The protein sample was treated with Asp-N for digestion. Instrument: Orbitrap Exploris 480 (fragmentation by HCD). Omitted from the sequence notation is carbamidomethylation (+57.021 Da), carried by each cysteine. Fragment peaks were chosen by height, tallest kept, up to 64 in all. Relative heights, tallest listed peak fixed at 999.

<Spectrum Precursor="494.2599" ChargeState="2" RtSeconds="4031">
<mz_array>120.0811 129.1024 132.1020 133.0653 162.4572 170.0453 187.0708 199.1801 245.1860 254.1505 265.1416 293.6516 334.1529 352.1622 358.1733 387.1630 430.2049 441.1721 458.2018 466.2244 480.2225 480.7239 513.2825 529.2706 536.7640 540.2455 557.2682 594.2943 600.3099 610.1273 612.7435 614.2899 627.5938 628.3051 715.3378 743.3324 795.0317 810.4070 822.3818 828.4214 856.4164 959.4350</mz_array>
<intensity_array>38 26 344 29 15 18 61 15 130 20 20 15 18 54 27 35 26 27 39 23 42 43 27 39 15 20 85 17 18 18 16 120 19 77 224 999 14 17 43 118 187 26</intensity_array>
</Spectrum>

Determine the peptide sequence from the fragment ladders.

Precursor m/z 494.2599 at 2+ works out to 986.505 Da neutral mass.

b-ion series, N-terminus onward, starting at 1.007 (a proton):
b(n) 387.1630: +386.1557 = an unresolved gap
b(n) 458.2018: +71.0388 = A
b(n) 557.2682: +99.0664 = V
b(n) 614.2899: +57.0217 = G
b(n) 743.3324: +129.0425 = E
b(n) 856.4164: +113.0840 = L/I
MH+ minus water minus the last b ion: 113.09 = L/I

These steps get as far as [386.1557]AVGELL, leaving the gaps open. L is written for L/I.

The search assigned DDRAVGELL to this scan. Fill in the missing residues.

DDR weighs 386.155, for the gap of 386.1557.
The whole peptide comes to 986.503 Da, against 986.505 measured.

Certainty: almost certain, 99%
Assignments:
132.1020 → y1
245.1860 → y2
387.1630 → b3
458.2018 → b4
557.2682 → b5
614.2899 → b6
743.3324 → b7
856.4164 → b8
441.1721 → b4-NH3
540.2455 → b5-NH3
430.2049 → a4
529.2706 → a5
715.3378 → a7
828.4214 → a8
187.0708 → GE internal